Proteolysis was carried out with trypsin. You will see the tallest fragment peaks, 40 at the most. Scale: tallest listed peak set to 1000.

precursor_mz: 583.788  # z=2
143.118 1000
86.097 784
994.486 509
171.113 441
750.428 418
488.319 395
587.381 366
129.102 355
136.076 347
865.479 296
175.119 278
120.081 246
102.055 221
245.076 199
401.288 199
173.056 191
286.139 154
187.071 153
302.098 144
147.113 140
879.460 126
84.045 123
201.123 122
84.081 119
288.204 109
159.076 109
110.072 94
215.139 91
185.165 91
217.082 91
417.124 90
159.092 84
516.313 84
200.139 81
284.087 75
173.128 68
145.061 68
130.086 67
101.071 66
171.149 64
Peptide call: DGEDYVSIIR - near certain, 99%
Modified residues: none; Chemical formula: C50H79N13O19; Monoisotopic mass: 1165.5615 Da; Share of listed intensity explained: 38%; Bonds covered: 7 of 9; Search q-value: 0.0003; Neutral mass: 1165.561 Da
Matched peaks:
143.118 1000 <unassigned>
86.097 784 <imm. L/I>
994.486 509 <unassigned>
171.113 441 <unassigned>
750.428 418 <unassigned>
488.319 395 <y4>
587.381 366 <unassigned>
129.102 355 <unassigned>
136.076 347 <imm. Y>
865.479 296 <y7>
175.119 278 <y1>
120.081 246 <unassigned>
102.055 221 <imm. E>
245.076 199 <unassigned>
401.288 199 <y3>
173.056 191 <b2>
286.139 154 <unassigned>
187.071 153 <unassigned>
302.098 144 <b3>
147.113 140 <unassigned>
879.460 126 <unassigned>
84.045 123 <imm. E-H2O>
201.123 122 <unassigned>
84.081 119 <unassigned>
288.204 109 <y2>
159.076 109 <unassigned>
110.072 94 <unassigned>
215.139 91 <unassigned>
185.165 91 <unassigned>
217.082 91 <unassigned>
417.124 90 <b4>
159.092 84 <unassigned>
516.313 84 <unassigned>
200.139 81 <unassigned>
284.087 75 <b3-H2O>
173.128 68 <unassigned>
145.061 68 <a2>
130.086 67 <unassigned>
101.071 66 <unassigned>
171.149 64 <unassigned>